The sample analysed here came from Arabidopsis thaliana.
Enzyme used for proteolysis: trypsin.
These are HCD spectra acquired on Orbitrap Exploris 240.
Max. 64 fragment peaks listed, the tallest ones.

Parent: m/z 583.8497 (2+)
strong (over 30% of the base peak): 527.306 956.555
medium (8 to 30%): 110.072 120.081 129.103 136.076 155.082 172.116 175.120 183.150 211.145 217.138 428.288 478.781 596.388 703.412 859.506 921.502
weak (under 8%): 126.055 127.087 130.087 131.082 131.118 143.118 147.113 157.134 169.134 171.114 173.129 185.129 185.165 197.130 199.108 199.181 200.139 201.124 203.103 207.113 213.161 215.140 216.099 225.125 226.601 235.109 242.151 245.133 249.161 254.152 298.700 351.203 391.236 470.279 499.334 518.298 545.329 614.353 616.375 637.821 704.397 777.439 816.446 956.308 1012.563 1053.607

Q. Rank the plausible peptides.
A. IPPGVSAGSILR
Chance of being right: 99%

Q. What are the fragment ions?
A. 527.306 = y11²⁺, 956.555 = y10, 183.150 = a2, 478.781 = y10²⁺, 211.145 = b2, 859.506 = y9, 155.082 = int PG, 703.412 = y7, 175.120 = y1, 201.124 = int SI, 127.087 = int PG-CO, 254.152 = int PGV, 616.375 = y6, 518.298 = y11-H2O²⁺, 216.099 = int SAG, 1053.607 = y11, 351.203 = int PPGV, 173.129 = int SI-CO

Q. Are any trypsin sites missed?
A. It has none.

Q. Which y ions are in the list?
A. y1, y6, y7, y9, y10 and y11.

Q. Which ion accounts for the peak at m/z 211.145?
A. The ion observed at m/z 211.145 is b2. It represents the first 2 residues (IP), charge 1+.